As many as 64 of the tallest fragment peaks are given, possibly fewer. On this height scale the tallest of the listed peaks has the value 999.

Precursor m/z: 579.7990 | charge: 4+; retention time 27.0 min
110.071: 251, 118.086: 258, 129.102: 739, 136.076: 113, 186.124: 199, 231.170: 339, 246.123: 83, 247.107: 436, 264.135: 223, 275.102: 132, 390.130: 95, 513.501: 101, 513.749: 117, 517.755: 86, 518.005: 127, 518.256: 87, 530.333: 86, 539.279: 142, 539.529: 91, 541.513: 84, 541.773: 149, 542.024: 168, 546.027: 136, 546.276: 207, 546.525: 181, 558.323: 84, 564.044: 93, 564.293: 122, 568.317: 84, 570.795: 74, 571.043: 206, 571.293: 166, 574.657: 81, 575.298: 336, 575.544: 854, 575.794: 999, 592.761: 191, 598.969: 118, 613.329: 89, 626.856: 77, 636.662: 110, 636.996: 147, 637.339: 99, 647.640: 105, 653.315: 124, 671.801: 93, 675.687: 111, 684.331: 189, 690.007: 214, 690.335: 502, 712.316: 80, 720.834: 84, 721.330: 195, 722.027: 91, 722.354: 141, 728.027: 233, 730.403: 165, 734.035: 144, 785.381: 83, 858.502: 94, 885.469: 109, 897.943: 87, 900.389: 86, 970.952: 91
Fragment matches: imm H 110.071, y1 118.086, imm Y 136.076, y2 231.170, a2 264.135, b2-NH3 275.102, b3-NH3 390.130, y5 530.333, y11 2+ 558.323, y16 3+ 574.657, parent-H2O 4+ 575.298, parent-NH3 4+ 575.544, parent-NH3 4+ isotope 575.794, b10-NH3 2+ 592.761, y12 2+ 626.856, y18 3+ 637.339, b18 3+ 653.315, b12-NH3 2+ 671.801, y19 3+ 675.687, b13-H2O 2+ 720.834, b13-NH3 2+ 721.330, y7 730.403, b14-NH3 2+ 785.381, y8 858.502, b8-NH3 900.389, b18-NH3 2+ 970.952
Shortlist:
* QYDSTHGKFHGTVKAENGKLV (confidence 99%)
Mods: none; Calculated mass: 2315.1658 Da; Explained intensity: 46%; Cleavages seen: 11 of 20; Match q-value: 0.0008; Protein: Glyceraldehyde-3-phosphate dehydrogenase (GAPDH, P04406); Position in protein: 48-68; Protein's organism: Homo sapiens; Order not fixed by the main ion series: Q1-Y2, S4-T5, H6-F9, G11-V13, A15-E16, N17-G18

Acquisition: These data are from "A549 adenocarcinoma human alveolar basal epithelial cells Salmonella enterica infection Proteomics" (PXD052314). Species in the dataset: Escherichia coli and Homo sapiens. Sample conditions: strain: A549; material: cells. No protease was used to prepare these peptides. The mass spectrometer used was Orbitrap Exploris 480, with HCD as the fragmentation method.